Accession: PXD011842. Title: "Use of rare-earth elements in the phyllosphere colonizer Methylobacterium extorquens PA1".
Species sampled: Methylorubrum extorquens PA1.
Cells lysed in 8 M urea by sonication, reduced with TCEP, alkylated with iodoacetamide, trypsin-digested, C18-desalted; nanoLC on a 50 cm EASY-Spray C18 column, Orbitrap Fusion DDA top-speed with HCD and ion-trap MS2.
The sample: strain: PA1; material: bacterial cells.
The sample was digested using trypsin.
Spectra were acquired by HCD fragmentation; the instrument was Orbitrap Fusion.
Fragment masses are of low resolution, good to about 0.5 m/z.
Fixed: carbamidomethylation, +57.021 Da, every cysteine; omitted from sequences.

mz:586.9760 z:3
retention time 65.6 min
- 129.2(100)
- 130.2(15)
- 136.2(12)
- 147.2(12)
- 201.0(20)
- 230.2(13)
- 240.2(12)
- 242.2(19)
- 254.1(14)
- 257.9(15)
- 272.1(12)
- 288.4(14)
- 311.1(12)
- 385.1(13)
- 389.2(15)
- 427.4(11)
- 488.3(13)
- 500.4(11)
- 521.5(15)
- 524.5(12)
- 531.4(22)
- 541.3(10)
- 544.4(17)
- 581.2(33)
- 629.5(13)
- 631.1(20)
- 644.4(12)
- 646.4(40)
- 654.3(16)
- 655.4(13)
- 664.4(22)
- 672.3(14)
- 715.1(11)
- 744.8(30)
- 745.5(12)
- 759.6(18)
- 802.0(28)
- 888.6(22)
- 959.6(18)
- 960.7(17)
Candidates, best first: {"[Formyl]-KDDTALKAEIDAALEK": "90%"}
Chemical formula: C75H127N19O29; Calculated mass: 1757.9047 Da; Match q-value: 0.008; Measured neutral mass: 1757.906 Da
Ions assigned:
129.2,a1 or y1-18
147.2,y1
272.1,b2
389.2,y3
427.4,b8-18^2
488.3,b4
531.4,y5
541.3,b5-18
544.4,y10^2
581.2,precursor-18^3
629.5,y6-17
646.4,y6
654.3,b6-18
672.3,b6
744.8,y14^2
759.6,y7
802.0,y15^2
888.6,y8
959.6,y9